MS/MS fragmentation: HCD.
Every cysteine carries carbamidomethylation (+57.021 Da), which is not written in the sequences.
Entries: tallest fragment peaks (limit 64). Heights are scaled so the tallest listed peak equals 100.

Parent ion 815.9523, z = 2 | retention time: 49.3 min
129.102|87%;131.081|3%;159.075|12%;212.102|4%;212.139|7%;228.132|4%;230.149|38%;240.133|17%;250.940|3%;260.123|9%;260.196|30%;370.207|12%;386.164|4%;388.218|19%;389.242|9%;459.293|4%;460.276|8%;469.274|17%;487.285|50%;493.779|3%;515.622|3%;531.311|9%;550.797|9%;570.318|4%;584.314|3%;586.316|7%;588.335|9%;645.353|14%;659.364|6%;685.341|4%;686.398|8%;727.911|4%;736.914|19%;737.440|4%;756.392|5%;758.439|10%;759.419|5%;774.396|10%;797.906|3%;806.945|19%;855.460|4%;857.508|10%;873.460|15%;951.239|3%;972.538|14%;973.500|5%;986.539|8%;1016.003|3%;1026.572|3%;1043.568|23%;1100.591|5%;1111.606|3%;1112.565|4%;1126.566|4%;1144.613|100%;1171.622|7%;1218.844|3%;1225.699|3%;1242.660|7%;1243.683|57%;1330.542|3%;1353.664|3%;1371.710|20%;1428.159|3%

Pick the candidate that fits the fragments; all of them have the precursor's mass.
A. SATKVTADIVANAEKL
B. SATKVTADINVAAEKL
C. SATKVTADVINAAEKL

SATKVTADVINAAEKL, labeled C. Matched b and y ions stand at 24 for A, 24 for B and 29 for C.

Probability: 0.99
Fragment ions: 131.081 is a2, 159.075 is b2, 212.139 is int. TK-H2O, 228.132 is int. IN, 230.149 is int. TK, 260.123 is b3, 260.196 is y2, 370.207 is b4-H2O, 386.164 is int. NAAE, 388.218 is b4, 389.242 is y3, 459.293 is a5, 460.276 is y4, 469.274 is b5-H2O, 487.285 is b5, 493.779 is b10++, 531.311 is y5, 550.797 is b11++, 570.318 is b6-H2O, 586.316 is b12++, 588.335 is b6, 645.353 is y6, 659.364 is b7, 686.398 is y13++, 727.911 is y14-H2O++, 736.914 is y14++, 756.392 is b8-H2O, 758.439 is y7, 774.396 is b8, 806.945 is prec-H2O++, 855.460 is b9-H2O, 857.508 is y8, 873.460 is b9, 972.538 is y9, 986.539 is b10, 1043.568 is y10, 1100.591 is b11, 1144.613 is y11, 1171.622 is b12, 1242.660 is b13, 1243.683 is y12, 1371.710 is b14